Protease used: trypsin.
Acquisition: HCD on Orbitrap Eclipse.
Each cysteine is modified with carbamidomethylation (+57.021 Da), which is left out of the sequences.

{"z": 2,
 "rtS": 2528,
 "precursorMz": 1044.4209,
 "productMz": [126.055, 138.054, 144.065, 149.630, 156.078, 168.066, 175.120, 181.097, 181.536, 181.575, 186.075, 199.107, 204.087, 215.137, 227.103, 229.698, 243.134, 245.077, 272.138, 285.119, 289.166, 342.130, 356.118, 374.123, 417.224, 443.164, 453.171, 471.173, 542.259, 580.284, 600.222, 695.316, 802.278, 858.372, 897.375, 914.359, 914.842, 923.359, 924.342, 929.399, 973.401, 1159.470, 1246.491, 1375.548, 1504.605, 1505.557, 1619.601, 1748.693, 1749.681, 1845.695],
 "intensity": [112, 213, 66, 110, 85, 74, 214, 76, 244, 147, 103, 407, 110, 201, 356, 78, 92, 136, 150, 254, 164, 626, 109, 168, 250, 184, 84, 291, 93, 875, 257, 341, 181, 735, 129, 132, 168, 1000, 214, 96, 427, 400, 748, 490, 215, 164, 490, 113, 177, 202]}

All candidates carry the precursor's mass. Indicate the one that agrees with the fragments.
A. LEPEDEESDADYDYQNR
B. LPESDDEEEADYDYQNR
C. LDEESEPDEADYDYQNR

Chosen: A (LEPEDEESDADYDYQNR). Matching b and y ions: 15 for A, 7 for B and 7 for C.

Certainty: 99%
Labelled peaks: 175.12 = y1, 199.11 = internal EP-CO, 215.14 = a2, 227.10 = internal EP, 243.13 = b2, 245.08 = internal ED, 272.14 = y2-NH3, 289.17 = y2, 342.13 = internal PED, 374.12 = internal EDE, 417.22 = y3, 471.17 = internal EPED, 580.28 = y4, 695.32 = y5, 858.37 = y6, 914.36 = y15-H2O²⁺, 914.84 = y15-NH3²⁺, 923.36 = y15²⁺, 973.40 = y7, 1159.47 = y9, 1246.49 = y10, 1375.55 = y11, 1504.61 = y12, 1619.60 = y13, 1845.70 = y15